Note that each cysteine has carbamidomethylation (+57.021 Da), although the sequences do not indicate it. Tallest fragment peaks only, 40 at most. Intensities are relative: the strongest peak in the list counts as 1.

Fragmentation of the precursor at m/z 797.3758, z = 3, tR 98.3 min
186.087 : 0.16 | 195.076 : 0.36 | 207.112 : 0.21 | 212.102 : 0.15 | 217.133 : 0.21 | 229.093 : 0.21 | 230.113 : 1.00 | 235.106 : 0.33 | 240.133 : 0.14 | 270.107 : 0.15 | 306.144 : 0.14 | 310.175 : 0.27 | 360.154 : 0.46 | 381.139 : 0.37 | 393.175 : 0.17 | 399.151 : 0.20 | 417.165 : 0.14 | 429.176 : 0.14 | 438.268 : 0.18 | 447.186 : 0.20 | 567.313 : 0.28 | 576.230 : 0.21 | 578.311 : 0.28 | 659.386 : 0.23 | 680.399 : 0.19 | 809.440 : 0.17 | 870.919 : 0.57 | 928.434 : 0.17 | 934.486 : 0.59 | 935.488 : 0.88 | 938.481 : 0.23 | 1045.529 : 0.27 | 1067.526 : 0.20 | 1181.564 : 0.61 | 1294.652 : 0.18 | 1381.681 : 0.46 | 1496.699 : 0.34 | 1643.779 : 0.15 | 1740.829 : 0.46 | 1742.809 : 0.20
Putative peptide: TQYAAN(+0.98)PFDSINEEEIEKYK (more likely than not); TQYAANPFDSINEEEIEKYK at M+1 (less likely)
Protein match: ADD (MEDL_12448, A0A8S3QPR8)
Residues: 565-584
Protein's organism: Mytilus edulis
Precursor neutral mass: 2389.106 Da
Ions assigned (top candidate): {"207.11": "int(YA-CO)", "212.10": "b2-H2O", "230.11": "b2", "235.11": "int(YA)", "306.14": "int(YAA)", "310.18": "y2", "360.15": "int(N(+0.98)PF)", "393.18": "b3", "438.27": "y3", "447.19": "b4-NH3", "567.31": "y4", "680.40": "y5", "809.44": "y6", "870.92": "y14++", "928.43": "y15++", "938.48": "y7", "1067.53": "y8", "1181.56": "y9", "1294.65": "y10", "1381.68": "y11", "1496.70": "y12", "1643.78": "y13", "1740.83": "y14"}

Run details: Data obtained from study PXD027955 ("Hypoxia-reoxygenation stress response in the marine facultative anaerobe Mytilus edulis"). The biological material was derived from Mytilus edulis. The study tests how isolated mitochondria of the blue mussel respond to acute hypoxia-reoxygenation stress (10 min anoxia then 15 min reoxygenation) compared with normoxic controls. Enriched mitochondrial phosphoproteins were analysed by label-free LC-MS/MS in five biological replicates per condition. Conditions of this sample: material: digestive gland mitochondria; extract: phosphoprotein enrichment; treatment: hypoxia-reoxygenation (10 min anoxia, 15 min reoxygenation). Cleaved with trypsin. The data come from Q Exactive.